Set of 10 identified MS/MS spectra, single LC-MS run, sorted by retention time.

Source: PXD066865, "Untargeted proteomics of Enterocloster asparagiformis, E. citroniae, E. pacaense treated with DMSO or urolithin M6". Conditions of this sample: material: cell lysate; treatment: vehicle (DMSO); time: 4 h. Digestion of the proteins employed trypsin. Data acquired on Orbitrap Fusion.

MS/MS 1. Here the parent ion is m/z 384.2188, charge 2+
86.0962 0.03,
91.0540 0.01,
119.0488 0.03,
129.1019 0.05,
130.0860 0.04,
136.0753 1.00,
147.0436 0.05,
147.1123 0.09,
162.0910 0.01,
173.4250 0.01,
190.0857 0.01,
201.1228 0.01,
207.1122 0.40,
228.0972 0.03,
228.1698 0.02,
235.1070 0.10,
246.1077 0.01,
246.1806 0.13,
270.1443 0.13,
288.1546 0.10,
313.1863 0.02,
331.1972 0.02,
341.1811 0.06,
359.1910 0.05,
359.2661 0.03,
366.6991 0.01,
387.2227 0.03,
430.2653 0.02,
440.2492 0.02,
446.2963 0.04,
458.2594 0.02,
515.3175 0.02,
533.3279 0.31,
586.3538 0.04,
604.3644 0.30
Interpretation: YASSLVK
P(correct): 99%
Elemental formula: C35H58N8O11
Precursor error: +0.7 ppm
Explained intensity: 91%
Marked peaks: 86.0962 immonium L/I | 129.1019 y1-H2O | 130.0860 y1-NH3 | 136.0753 immonium Y | 147.1123 y1 | 201.1228 internal-SL | 207.1122 a2 | 228.0972 internal-ASS-H2O | 228.1698 y2-H2O | 235.1070 b2 | 246.1077 internal-ASS | 246.1806 y2 | 270.1443 internal-SSL-H2O | 288.1546 internal-SSL | 359.1910 internal-ASSL | 359.2661 y3 | 387.2227 internal-SSLV | 446.2963 y4 | 515.3175 y5-H2O | 533.3279 y5 | 586.3538 y6-H2O | 604.3644 y6

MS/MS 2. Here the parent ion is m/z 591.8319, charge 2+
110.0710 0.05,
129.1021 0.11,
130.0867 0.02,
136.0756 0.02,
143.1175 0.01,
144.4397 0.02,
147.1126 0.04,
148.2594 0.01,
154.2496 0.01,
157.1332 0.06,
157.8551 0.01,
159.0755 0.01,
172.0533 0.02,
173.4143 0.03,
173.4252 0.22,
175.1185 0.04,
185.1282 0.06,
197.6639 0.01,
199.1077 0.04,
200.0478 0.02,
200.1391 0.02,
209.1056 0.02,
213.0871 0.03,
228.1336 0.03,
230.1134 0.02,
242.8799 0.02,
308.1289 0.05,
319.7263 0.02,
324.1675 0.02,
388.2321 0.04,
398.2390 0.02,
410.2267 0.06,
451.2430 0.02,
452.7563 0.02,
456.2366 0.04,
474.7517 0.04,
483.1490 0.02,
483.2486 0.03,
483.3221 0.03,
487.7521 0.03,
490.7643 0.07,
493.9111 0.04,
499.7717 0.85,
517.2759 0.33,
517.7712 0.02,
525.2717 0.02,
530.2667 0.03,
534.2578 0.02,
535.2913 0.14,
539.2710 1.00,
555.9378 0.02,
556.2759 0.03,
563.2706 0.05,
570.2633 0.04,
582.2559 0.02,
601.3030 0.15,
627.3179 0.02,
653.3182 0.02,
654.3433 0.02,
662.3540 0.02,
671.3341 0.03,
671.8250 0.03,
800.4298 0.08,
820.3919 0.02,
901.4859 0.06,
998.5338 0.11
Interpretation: IAPTAKPPVC[+58.0055]K
P(correct): 90%
Marked peaks: 129.1021 y1-H2O | 130.0867 y1-NH3 | 147.1126 y1 | 157.1332 a2 | 185.1282 b2 | 308.1289 y2 | 398.2390 internal-PTAK | 451.2430 y8^2 | 490.7643 y9-H2O^2 | 499.7717 y9^2 | 535.2913 y10^2 | 601.3030 y5 | 800.4298 y7 | 901.4859 y8 | 998.5338 y9

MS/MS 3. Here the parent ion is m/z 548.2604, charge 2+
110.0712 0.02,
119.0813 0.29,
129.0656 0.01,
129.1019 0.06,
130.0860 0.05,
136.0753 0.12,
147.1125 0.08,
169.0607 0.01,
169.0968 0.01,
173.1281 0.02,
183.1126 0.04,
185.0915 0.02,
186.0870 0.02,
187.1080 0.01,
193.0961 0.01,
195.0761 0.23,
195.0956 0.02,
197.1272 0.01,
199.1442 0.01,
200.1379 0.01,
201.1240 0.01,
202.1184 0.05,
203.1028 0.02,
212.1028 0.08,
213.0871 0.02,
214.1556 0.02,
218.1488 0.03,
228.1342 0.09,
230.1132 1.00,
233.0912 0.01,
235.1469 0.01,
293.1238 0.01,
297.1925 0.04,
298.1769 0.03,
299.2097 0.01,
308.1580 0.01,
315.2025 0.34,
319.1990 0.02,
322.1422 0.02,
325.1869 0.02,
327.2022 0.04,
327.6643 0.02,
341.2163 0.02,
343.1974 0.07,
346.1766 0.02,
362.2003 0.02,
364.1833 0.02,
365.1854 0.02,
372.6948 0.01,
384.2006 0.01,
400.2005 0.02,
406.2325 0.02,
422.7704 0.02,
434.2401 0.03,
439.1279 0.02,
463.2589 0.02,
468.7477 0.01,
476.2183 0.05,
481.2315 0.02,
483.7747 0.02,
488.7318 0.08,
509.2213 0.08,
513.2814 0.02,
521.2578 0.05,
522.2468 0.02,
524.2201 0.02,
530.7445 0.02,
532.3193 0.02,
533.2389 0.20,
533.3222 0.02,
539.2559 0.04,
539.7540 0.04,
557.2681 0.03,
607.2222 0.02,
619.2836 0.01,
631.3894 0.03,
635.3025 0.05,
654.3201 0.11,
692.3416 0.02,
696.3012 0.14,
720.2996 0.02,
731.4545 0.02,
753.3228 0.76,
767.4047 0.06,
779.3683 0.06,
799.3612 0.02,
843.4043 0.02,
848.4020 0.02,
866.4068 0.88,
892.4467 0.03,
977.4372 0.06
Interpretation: TQIGYGC[+58.0055]PAK
P(correct): 90%
Marked peaks: 129.1019 y1-H2O | 130.0860 y1-NH3 | 136.0753 immonium Y | 147.1125 y1 | 169.0968 internal-PA | 200.1379 y2-H2O | 201.1240 y2-NH3 | 202.1184 a2 | 212.1028 b2-H2O | 213.0871 b2-NH3 | 218.1488 y2 | 230.1132 b2 | 297.1925 y3-H2O | 298.1769 y3-NH3 | 315.2025 y3 | 325.1869 b3-H2O | 343.1974 b3 | 439.1279 internal-GYGC[+58.0055] | 476.2183 y4 | 533.2389 y5 | 539.2559 prec-H2O^2 | 539.7540 prec-H2O^2 isotope | 696.3012 y6 | 753.3228 y7 | 866.4068 y8 | 977.4372 y9-NH3

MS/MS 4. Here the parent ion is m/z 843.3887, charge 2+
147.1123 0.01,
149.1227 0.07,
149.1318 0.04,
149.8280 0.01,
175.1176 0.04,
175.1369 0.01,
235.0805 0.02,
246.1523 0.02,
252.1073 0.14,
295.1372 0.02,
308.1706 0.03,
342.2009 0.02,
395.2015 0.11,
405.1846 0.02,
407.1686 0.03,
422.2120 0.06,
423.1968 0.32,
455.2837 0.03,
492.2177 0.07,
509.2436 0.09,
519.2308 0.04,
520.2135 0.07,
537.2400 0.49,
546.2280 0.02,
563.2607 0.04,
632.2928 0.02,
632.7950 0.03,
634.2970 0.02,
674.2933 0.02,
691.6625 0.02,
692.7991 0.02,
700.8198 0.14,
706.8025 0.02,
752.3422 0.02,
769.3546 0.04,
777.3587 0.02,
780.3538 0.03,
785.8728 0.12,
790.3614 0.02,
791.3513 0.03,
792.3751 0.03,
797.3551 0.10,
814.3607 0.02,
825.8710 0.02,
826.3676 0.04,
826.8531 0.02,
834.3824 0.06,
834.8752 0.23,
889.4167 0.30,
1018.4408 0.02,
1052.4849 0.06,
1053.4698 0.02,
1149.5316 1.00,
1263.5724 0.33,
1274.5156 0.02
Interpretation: DGLHNPYPTQGVC[+58.0055]AR
P(correct): 90%
From protein: Flavin reductase (WMQ36_12380, A0ABV1D5U9)
Position in protein: 98-112
Marked peaks: 175.1176 y1 | 246.1523 y2 | 252.1073 internal-HN | 308.1706 internal-GLH | 395.2015 a4 | 405.1846 b4-H2O | 407.1686 y3 | 422.2120 internal-GLHN | 423.1968 b4 | 509.2436 a5 | 519.2308 b5-H2O | 520.2135 b5-NH3 | 537.2400 b5 | 546.2280 y5-NH3 | 563.2607 y5 | 632.2928 y11^2 | 634.2970 b6 | 674.2933 y6-NH3 | 700.8198 y12^2 | 777.3587 y14-NH3^2 | 785.8728 y14^2 | 797.3551 b7 | 834.3824 prec-H2O^2 | 834.8752 prec-NH3^2 | 889.4167 y8 | 1052.4849 y9 | 1149.5316 y10 | 1263.5724 y11

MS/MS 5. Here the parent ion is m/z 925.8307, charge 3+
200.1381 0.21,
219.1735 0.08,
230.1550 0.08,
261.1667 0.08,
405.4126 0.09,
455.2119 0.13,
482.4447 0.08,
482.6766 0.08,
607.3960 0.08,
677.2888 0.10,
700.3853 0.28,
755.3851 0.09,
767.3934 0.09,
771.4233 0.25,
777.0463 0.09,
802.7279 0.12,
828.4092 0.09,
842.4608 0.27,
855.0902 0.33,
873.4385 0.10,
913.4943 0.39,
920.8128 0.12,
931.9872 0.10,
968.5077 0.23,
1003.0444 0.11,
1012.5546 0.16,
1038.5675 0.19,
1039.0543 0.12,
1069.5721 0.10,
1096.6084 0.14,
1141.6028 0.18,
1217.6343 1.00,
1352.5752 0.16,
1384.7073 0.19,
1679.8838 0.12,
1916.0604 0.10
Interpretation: AAAKPAEETVKPVVNEEVAAAPVEEVK
P(correct): 90%
Elemental formula: C122H203N31O42
Precursor error: +0.0 ppm
Explained intensity: 65%
From protein: DUF6465 family protein (WMQ36_26650, A0ABV1DDV7)
Position in protein: 10-36
Marked peaks: 200.1381 internal-AK | 455.2119 internal-PVEE | 700.3853 y6 | 771.4233 y7 | 842.4608 y8 | 913.4943 y9 | 931.9872 b18^2 | 968.5077 b10 | 1003.0444 b20^2 | 1012.5546 y10 | 1038.5675 b21^2 | 1096.6084 b11 | 1141.6028 y11 | 1217.6343 y23^2 | 1384.7073 y13 | 1679.8838 y16

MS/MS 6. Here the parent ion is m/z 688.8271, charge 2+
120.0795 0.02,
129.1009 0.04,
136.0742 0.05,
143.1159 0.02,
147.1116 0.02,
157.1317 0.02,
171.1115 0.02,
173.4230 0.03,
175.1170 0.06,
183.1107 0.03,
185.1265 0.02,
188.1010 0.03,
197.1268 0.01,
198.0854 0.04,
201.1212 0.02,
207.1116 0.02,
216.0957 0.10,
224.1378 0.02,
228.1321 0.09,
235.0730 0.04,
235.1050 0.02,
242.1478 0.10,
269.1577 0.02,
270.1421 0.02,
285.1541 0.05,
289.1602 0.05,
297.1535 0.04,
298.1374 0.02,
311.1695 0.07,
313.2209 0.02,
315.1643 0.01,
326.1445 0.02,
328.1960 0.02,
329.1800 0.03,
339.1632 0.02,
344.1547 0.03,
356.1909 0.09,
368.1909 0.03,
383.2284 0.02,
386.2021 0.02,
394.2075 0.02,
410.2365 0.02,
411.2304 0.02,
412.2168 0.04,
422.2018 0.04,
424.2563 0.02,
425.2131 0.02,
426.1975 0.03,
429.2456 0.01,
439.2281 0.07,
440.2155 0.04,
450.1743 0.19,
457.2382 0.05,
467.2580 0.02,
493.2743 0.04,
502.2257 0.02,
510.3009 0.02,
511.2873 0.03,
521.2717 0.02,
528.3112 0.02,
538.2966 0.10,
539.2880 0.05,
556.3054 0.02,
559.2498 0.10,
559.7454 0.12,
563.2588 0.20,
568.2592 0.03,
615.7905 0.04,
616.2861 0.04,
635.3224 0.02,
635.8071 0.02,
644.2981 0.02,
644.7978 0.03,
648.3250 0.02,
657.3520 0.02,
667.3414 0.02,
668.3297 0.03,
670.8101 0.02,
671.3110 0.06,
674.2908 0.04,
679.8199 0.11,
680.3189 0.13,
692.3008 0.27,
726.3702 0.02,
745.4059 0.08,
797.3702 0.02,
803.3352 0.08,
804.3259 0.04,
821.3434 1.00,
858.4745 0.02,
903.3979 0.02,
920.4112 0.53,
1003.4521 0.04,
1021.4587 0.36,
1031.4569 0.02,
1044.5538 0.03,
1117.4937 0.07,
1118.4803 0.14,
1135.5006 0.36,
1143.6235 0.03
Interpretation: AGINTVEELC[+58.0055]NR
P(correct): 90%
Marked peaks: 143.1159 internal-GI-CO | 171.1115 internal-GI | 175.1170 y1 | 183.1107 internal-TV-H2O | 188.1010 internal-NT-CO | 198.0854 internal-NT-H2O | 201.1212 internal-TV | 216.0957 internal-NT | 224.1378 b3-H2O | 228.1321 internal-IN | 242.1478 b3 | 285.1541 internal-GIN | 289.1602 y2 | 297.1535 internal-NTV-H2O | 311.1695 internal-INT-H2O | 315.1643 internal-NTV | 328.1960 a4 | 329.1800 internal-INT | 339.1632 b4-NH3 | 356.1909 b4 | 386.2021 internal-GINT | 429.2456 a5 | 439.2281 b5-H2O | 440.2155 b5-NH3 | 450.1743 y3 | 457.2382 b5 | 502.2257 y8-H2O^2 | 528.3112 a6 | 538.2966 b6-H2O | 556.3054 b6 | 559.2498 y9-H2O^2 | 559.7454 y9-NH3^2 | 563.2588 y4 | 568.2592 y9^2 | 615.7905 y10-H2O^2 | 616.2861 y10-NH3^2 | 644.2981 y11-H2O^2 | 644.7978 y11-NH3^2 | 667.3414 b7-H2O | 674.2908 y5-H2O | 679.8199 prec-H2O^2 | 680.3189 prec-H2O^2 isotope | 692.3008 y5 | 797.3702 b8-NH3 | 803.3352 y6-H2O | 821.3434 y6 | 920.4112 y7 | 1003.4521 y8-H2O | 1021.4587 y8 | 1117.4937 y9-H2O | 1118.4803 y9-NH3 | 1135.5006 y9

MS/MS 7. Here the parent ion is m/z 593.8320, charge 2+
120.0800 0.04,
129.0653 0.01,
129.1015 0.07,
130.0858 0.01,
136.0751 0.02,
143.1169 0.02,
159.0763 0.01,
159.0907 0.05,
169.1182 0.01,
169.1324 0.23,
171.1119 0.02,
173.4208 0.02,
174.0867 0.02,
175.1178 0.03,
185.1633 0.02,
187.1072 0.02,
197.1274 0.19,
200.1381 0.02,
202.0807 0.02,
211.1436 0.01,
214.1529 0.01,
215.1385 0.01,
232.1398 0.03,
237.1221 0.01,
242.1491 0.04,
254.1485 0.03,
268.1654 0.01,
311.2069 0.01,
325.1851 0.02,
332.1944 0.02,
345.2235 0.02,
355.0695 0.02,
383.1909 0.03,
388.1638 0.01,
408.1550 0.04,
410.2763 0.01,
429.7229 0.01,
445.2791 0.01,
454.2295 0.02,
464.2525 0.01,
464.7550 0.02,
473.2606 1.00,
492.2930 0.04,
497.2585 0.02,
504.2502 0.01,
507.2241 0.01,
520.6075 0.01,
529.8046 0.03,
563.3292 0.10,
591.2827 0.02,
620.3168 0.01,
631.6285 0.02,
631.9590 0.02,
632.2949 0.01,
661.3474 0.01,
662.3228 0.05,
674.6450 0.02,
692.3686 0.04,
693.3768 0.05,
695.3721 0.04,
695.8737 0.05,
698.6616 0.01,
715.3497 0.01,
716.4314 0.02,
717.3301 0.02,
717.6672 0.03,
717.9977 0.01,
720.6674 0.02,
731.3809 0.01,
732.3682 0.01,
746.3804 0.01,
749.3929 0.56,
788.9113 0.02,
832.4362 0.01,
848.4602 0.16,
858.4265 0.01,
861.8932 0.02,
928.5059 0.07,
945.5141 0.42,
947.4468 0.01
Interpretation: AGIPVGEAFIGR
P(correct): 99%
Elemental formula: C54H87N15O15
Precursor error: -1.0 ppm
Explained intensity: 75%
From protein: ATP synthase subunit alpha (atpA, C0DBL9)
Position in protein: 101-112
Marked peaks: 120.0800 immonium F | 129.0653 b2 | 143.1169 internal-GI-CO | 169.1324 internal-PV-CO | 171.1119 internal-GI | 175.1178 y1 | 197.1274 internal-PV | 211.1436 internal-IP | 214.1529 a3 | 232.1398 y2 | 242.1491 b3 | 254.1485 internal-PVG | 268.1654 internal-GIP | 332.1944 internal-AFI | 345.2235 y3 | 383.1909 internal-PVGE | 454.2295 internal-PVGEA | 464.2525 y9-H2O^2 | 473.2606 y9^2 | 492.2930 y4 | 529.8046 y10^2 | 563.3292 y5 | 692.3686 y6 | 695.3721 b8 | 731.3809 y7-H2O | 732.3682 y7-NH3 | 749.3929 y7 | 848.4602 y8 | 945.5141 y9

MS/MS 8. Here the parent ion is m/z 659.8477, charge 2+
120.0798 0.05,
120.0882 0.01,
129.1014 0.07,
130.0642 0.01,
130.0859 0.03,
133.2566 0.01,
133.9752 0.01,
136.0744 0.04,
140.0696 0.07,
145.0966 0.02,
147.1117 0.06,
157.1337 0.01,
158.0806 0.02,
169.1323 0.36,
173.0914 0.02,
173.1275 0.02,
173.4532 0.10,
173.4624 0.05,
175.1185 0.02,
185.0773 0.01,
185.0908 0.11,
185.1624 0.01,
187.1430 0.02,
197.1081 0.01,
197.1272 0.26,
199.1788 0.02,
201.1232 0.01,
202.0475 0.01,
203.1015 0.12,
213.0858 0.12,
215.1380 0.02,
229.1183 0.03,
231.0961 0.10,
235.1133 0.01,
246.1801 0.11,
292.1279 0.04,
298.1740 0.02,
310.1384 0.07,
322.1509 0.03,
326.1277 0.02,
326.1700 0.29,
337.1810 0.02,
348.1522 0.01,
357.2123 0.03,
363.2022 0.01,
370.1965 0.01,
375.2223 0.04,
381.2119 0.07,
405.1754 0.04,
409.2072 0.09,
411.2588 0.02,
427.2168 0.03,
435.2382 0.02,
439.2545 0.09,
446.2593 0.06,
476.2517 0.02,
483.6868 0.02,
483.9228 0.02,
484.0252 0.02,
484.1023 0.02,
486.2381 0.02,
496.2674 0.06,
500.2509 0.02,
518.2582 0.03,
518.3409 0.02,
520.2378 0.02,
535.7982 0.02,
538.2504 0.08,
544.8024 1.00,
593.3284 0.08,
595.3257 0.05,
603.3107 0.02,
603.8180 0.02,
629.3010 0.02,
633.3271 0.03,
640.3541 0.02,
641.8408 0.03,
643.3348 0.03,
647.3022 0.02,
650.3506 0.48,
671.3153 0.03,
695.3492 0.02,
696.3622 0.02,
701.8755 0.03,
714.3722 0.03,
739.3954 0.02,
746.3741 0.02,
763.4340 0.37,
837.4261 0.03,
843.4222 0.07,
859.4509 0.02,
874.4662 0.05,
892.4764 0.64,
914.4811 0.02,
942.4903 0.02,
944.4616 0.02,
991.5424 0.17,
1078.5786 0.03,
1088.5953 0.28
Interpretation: ETPVELGFAEVK
P(correct): 99%
Elemental formula: C60H95N13O20
Precursor error: -0.6 ppm
Explained intensity: 77%
Marked peaks: 120.0798 immonium F | 129.1014 y1-H2O | 130.0859 y1-NH3 | 147.1117 y1 | 169.1323 internal-PV-CO | 197.1272 internal-PV | 201.1232 internal-VE-CO | 203.1015 a2 | 213.0858 b2-H2O | 229.1183 internal-VE | 231.0961 b2 | 246.1801 y2 | 298.1740 internal-TPV | 310.1384 b3-H2O | 326.1700 internal-PVE | 348.1522 internal-FAE | 357.2123 y3-H2O | 375.2223 y3 | 405.1754 internal-GFAE | 409.2072 b4-H2O | 427.2168 b4 | 439.2545 internal-PVEL | 446.2593 y4 | 496.2674 y9^2 | 535.7982 y10-H2O^2 | 538.2504 b5-H2O | 544.8024 y10^2 | 593.3284 y5 | 595.3257 y11^2 | 633.3271 y6-NH3 | 650.3506 y6 | 763.4340 y7 | 874.4662 y8-H2O | 892.4764 y8 | 944.4616 b9 | 991.5424 y9 | 1088.5953 y10

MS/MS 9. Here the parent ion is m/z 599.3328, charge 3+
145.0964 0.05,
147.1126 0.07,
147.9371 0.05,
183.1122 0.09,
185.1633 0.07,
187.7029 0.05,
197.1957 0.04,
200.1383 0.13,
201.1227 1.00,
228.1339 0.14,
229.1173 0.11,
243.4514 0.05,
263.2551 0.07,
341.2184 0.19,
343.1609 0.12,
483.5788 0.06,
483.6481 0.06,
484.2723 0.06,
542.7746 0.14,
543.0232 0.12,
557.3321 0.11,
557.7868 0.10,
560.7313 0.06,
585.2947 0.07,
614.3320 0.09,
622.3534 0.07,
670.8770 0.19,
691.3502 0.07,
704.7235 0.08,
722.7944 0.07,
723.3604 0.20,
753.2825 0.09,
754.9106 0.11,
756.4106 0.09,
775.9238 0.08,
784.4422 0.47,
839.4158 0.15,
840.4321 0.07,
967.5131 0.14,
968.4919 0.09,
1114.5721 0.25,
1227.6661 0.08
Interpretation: DINLLIFKDEFSTIK
P(correct): 99%
Elemental formula: C84H134N18O25
Precursor error: -0.1 ppm
Explained intensity: 61%
Marked peaks: 147.1126 y1 | 200.1383 internal-IN-CO | 201.1227 a2 | 228.1339 internal-IN | 229.1173 b2 | 341.2184 internal-INL | 343.1609 b3 | 557.7868 y9^2 | 614.3320 y10^2 | 670.8770 y11^2 | 775.9238 y13-NH3^2 | 784.4422 y13^2 | 839.4158 y7 | 967.5131 y8 | 1114.5721 y9 | 1227.6661 y10

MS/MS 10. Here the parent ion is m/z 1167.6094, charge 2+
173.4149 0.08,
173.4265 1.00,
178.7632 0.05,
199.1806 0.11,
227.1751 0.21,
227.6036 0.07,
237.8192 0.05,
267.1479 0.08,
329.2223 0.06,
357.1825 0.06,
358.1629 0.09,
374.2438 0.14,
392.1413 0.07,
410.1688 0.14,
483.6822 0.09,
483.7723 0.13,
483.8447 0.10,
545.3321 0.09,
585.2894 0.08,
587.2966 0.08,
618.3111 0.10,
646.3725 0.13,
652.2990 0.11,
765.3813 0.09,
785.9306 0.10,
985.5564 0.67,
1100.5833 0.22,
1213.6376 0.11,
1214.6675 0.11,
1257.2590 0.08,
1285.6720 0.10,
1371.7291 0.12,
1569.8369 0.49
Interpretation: ILFFDEPTSALDPELTGEVLK
P(correct): 90%
Elemental formula: C108H168N22O35
Precursor error: +0.0 ppm
Explained intensity: 47%
Marked peaks: 199.1806 a2 | 227.1751 b2 | 374.2438 b3 | 410.1688 internal-FFD | 545.3321 y5 | 585.2894 internal-PTSALD | 646.3725 y6 | 765.3813 b6 | 985.5564 y9 | 1100.5833 y10 | 1371.7291 y13 | 1569.8369 y15